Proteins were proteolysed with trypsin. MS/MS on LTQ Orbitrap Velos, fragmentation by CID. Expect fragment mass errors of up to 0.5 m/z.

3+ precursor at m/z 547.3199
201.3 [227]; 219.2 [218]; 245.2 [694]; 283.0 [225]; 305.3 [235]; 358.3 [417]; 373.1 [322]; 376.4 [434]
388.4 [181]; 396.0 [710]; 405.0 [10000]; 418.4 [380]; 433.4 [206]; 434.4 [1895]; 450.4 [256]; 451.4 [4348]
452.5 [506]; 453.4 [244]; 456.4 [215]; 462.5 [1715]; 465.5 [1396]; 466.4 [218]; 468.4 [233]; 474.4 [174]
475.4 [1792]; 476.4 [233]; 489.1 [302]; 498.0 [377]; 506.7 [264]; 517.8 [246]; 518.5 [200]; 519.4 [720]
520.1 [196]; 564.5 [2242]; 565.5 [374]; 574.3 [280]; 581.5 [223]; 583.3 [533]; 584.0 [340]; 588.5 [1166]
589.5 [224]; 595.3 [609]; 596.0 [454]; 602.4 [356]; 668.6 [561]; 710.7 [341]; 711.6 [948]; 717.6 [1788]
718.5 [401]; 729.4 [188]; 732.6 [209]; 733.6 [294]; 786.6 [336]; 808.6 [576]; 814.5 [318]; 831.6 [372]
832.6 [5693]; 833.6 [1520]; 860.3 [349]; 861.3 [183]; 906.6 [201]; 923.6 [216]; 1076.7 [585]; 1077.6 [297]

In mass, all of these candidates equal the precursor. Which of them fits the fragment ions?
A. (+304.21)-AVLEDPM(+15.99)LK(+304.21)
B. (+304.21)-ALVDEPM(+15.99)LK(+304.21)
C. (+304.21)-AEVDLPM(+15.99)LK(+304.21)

Answer: A
How many b and y ions does each candidate match? 15 for A, 11 for B and 10 for C.

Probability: 99%
Peak identities: 376.4 b1, 405.0 y4²⁺, 433.4 y1-H2O, 434.4 y1-NH3, 451.4 y1, 452.5 y1+i, 462.5 y5²⁺, 465.5 b6²⁺, 475.4 b2, 476.4 b2+i, 564.5 y2, 565.5 y2+i, 588.5 b3, 589.5 b3+i, 711.6 y3, 717.6 b4, 718.5 b4+i, 808.6 y4, 814.5 b5-H2O, 832.6 b5, 833.6 b5+i, 906.6 y5-NH3, 923.6 y5, 1076.7 b7, 1077.6 b7+i